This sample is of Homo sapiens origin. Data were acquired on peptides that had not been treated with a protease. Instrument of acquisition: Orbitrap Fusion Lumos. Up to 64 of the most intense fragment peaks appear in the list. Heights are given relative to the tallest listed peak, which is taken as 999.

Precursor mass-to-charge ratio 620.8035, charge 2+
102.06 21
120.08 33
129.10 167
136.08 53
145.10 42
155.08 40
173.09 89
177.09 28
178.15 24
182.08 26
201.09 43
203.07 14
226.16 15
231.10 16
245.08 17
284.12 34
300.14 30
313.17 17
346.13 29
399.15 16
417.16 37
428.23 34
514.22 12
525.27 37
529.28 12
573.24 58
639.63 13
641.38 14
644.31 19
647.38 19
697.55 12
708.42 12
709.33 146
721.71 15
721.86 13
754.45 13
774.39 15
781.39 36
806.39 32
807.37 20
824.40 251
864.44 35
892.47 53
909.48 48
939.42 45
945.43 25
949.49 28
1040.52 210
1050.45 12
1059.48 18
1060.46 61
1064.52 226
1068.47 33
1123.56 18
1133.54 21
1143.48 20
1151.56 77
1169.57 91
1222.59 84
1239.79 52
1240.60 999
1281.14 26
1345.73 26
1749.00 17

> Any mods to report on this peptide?
No, none to report.

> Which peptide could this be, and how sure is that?
AEMKRLYGDSA, firm

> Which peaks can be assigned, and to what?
[(102.06, "imm. E"), (136.08, "imm. Y"), (173.09, "a2"), (177.09, "y2"), (201.09, "b2"), (781.39, "y7"), (892.47, "b7"), (909.48, "y8"), (949.49, "b8"), (1040.52, "y9"), (1064.52, "b9"), (1123.56, "a10"), (1133.54, "b10-H2O"), (1151.56, "b10"), (1169.57, "y10"), (1240.60, "precursor")]

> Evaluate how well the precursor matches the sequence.
With a calculated m/z of 620.8032, the error comes to +0.5 ppm.

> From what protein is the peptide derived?
Gem-associated protein 8 (GEMIN8, Q9NWZ8), residues 199 to 209.

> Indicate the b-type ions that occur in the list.
b2, b7, b8, b9 and b10.